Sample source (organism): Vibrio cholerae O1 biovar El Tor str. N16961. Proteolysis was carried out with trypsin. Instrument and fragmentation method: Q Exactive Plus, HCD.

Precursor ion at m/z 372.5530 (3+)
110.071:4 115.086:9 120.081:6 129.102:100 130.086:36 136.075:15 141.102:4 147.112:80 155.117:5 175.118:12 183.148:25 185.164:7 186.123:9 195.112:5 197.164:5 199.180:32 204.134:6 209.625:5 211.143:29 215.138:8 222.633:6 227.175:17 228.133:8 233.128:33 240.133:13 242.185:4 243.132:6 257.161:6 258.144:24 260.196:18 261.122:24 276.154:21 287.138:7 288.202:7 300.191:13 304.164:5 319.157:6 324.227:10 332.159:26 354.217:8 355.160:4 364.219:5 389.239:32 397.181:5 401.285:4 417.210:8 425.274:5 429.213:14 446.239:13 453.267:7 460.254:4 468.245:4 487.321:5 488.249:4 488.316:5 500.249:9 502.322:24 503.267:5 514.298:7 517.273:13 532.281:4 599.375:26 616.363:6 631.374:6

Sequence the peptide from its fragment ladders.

For the precursor at m/z 372.5530 in charge state 3+, the neutral mass is 1114.637 Da.

Reading from the C-terminal end, the y series starts at water plus a proton (19.018):
y1 147.112: +128.094 = K
y2 276.154: +129.042 = E
y3 389.239: +113.085 = L/I
y4 502.322: +113.083 = L/I
y5 599.375: +97.053 = P
Intact peptide (MH+) less the final y ion: 516.27 = an unread stretch

The b series goes from the N-terminus, and its starting value is a proton (1.007):
b2 186.123: +185.116 = a mass that would fit G + K
b4 446.239: +260.116 = a mass that would fit L/I + M(+15.99), or P + Y
b5 517.273: +71.034 = A

So far the sequence reads [185.116][260.116]APLLEK, with masses in place of the unread parts. L stands for leucine or isoleucine, which have the same mass.

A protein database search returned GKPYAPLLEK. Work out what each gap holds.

The gap of 185.116 is GK, calculated 185.116.
The gap of 260.116 is PY, calculated 260.116.
Its calculated mass is 1114.639 Da, and the precursor gives 1114.637.

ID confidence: 0.99
What each peak is: 129.102 [y_1-H2O] | 147.112 [y_1] | 130.086 [y_1-NH3] | 389.239 [y_3] | 599.375 [y_5] | 332.159 [PYA internal] | 502.322 [y_4] | 258.144 [y_2-H2O] | 276.154 [y_2] | 136.075 [imm Y] | 429.213 [b_4-NH3] | 300.191 [y_5^2] | 517.273 [b_5] | 446.239 [b_4] | 324.227 [PLL internal] | 500.249 [b_5-NH3] | 186.123 [b_2] | 453.267 [PLLE internal] | 460.254 [KPYA internal]